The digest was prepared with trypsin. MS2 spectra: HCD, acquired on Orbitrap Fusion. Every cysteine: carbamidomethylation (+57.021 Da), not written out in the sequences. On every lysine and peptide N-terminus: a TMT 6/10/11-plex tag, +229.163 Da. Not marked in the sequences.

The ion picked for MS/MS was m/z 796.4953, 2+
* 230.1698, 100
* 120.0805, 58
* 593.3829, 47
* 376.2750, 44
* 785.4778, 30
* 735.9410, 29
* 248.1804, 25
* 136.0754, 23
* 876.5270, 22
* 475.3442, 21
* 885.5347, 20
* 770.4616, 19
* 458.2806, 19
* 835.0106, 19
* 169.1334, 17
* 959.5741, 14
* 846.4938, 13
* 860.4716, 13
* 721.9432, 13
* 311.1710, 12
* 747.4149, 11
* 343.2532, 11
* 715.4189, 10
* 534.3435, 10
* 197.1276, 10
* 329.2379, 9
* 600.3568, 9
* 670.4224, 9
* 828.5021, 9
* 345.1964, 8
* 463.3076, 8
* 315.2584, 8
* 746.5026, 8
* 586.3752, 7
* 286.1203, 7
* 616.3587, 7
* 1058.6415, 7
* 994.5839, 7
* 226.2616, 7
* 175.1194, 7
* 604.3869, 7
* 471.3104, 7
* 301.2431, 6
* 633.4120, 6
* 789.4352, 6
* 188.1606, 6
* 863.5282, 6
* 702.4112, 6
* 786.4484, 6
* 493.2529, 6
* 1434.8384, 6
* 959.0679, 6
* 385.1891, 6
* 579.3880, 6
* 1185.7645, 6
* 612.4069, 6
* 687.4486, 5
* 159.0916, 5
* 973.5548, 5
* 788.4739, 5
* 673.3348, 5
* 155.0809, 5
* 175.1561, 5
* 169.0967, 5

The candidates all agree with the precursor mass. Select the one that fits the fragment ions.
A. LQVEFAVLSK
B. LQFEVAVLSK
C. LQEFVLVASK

(C)

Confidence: very high
Fragment annotation: 230.1698 = whole tag, 120.0805 = imm(F), 376.2750 = y1, 959.5741 = b6, 846.4938 = b5, 747.4149 = b4, 343.2532 = b1, 534.3435 = y3, 600.3568 = b3, 463.3076 = y2, 315.2584 = a1, 746.5026 = y5, 616.3587 = y9-H2O++, 1058.6415 = b7, 471.3104 = b2, 633.4120 = y4